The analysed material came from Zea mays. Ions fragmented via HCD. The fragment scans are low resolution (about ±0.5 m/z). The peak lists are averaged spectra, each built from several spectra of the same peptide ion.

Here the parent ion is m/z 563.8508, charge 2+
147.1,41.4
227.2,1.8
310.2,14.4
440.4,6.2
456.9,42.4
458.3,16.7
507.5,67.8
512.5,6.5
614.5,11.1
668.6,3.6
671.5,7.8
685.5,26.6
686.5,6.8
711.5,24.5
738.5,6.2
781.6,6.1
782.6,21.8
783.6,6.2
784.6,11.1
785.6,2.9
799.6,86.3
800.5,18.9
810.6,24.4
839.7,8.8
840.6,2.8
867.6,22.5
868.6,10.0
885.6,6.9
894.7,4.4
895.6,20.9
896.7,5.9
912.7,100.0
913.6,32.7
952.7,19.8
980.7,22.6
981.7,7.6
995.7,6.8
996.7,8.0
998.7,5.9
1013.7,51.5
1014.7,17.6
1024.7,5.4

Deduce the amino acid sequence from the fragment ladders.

The precursor at m/z 563.8508 with charge 2+ has a neutral mass of 1125.687 Da.

y series, C-terminal end first, starting from the mass of water plus a proton (19.018):
y1 147.1: +128.1 = K/Q
y? 458.3: +311.2 = a gap of unknown composition
y? 614.5: +156.2 = R
y? 685.5: +71.0 = A
y? 799.6: +114.1 = N
y? 912.7: +113.1 = L/I
y? 1013.7: +101.0 = T
Taking the last y ion from MH+ leaves 113.0 = L/I

b series, read from the N-terminus, starting from a proton (1.007):
b? 867.6: +866.6 = a gap of unknown composition
b? 980.7: +113.1 = L/I
Going from the last b ion to the whole peptide (MH+ minus water): 128.0 = K/Q

From b 867.6, y 458.3 and the neutral mass: 198.2 = a gap that could be P + T, or V + V

Reading, N- to C-terminus: LTLNAR<gap 198.2>L(K/Q) (unresolved stretches are given as masses). Each L may be isoleucine.

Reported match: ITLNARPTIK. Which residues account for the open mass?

Gap 198.2 -> PT (198.100)
Whole peptide: calculated 1125.687 Da, measured 1125.687.

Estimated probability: 0.99
Annotated peaks: 147.1: y1 | 310.2: b3-H2O | 440.4: y4-H2O | 456.9: y8²⁺ | 458.3: y4 | 507.5: y9²⁺ | 614.5: y5 | 668.6: y6-NH3 | 685.5: y6 | 686.5: y6 M+1 | 738.5: a7 | 781.6: y7-H2O | 782.6: y7-NH3 | 783.6: y7-NH3 M+1 | 799.6: y7 | 800.5: y7 M+1 | 867.6: b8 | 868.6: b8 M+1 | 894.7: y8-H2O | 895.6: y8-NH3 | 896.7: y8-NH3 M+1 | 912.7: y8 | 913.6: y8 M+1 | 952.7: a9 | 980.7: b9 | 981.7: b9 M+1 | 995.7: y9-H2O | 996.7: y9-NH3 | 1013.7: y9 | 1014.7: y9 M+1